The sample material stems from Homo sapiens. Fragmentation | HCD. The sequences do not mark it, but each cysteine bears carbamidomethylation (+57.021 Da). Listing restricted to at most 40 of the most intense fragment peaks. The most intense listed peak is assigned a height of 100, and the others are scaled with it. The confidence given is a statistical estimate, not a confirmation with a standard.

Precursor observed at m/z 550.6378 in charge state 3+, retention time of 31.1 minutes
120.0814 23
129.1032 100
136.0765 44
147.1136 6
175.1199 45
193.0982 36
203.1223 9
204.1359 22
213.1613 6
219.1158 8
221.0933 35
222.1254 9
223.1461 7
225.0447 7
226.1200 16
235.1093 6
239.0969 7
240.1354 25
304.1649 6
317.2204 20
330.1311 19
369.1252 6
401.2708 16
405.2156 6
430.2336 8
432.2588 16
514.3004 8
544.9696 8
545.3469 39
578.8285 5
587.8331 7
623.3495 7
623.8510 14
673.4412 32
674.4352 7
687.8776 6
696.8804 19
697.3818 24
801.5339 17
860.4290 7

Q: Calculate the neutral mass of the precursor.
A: Using (m/z − 1.00728) × 3, the mass is 1648.892 Da.

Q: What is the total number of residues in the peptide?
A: Residue count: 13.

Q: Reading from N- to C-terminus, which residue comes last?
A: R = arginine.

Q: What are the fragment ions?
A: 175.1199 y1, 545.3469 y4, 673.4412 y5, 240.1354 b2-18, 697.3818 y11(2+) M+1, 120.0814 Imm-F, 696.8804 y11(2+), 330.1311 int. AEE, 801.5339 y6, 432.2588 y3, 401.2708 y6(2+), 514.3004 y8-18(2+), 623.3495 y10(2+), 587.8331 y9(2+), 405.2156 b3, 687.8776 y11-18(2+), 304.1649 y2, 578.8285 y9-18(2+)

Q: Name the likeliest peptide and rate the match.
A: EKFAEEDKKLKER [very strong]

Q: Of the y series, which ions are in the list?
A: y1, y2, y3, y4, y5, y6, y9, y10 and y11.

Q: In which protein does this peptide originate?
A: Endoplasmic reticulum chaperone BiP (HSPA5, P11021), residues 546 to 558.

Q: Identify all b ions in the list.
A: b3.

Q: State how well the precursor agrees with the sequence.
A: m/z (calc) = 550.6334; error = +8.0 ppm.